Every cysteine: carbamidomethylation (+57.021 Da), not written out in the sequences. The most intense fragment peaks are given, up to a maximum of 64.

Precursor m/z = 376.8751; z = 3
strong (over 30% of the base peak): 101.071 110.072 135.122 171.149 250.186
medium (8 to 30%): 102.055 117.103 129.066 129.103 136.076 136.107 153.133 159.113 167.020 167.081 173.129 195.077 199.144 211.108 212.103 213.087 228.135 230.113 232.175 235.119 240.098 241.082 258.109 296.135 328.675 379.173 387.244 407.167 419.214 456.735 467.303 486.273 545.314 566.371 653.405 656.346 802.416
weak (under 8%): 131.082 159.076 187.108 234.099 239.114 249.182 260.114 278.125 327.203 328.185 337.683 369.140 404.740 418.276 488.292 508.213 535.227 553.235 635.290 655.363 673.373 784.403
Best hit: VVQEQGTHPK(+6.02)
Match probability: 0.99
Close rivals: -
Mods: a heavy SILAC label on K10
Chemical formula: C42[13C]6H79N15O16
Calculated mass: 1127.6031 Da
Precursor mass error: +0.4 ppm
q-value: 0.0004
Fragment ions:
101.071 imm(Q)
102.055 imm(E)
110.072 imm(H)
131.082 GT-CO internal
135.122 y1-H2O
136.107 y1-NH3
153.133 y1
159.076 GT internal
171.149 a2
199.144 b2
228.135 VQ internal
230.113 QE-CO internal
232.175 y2-H2O
235.119 HP internal
239.114 TH internal
240.098 QE-H2O internal
250.186 y2
258.109 QE internal
278.125 GTH-H2O internal
296.135 GTH internal
327.203 b3
328.185 y6-H2O²⁺
328.675 y6-NH3²⁺
387.244 y3
456.735 y8-H2O²⁺
488.292 y4
545.314 y5
655.363 y6-H2O
656.346 y6-NH3
673.373 y6
784.403 y7-H2O
802.416 y7

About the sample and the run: Sample: Mus musculus. Sample details: treatment: germ-free. The protease used was trypsin. Fragmentation by HCD.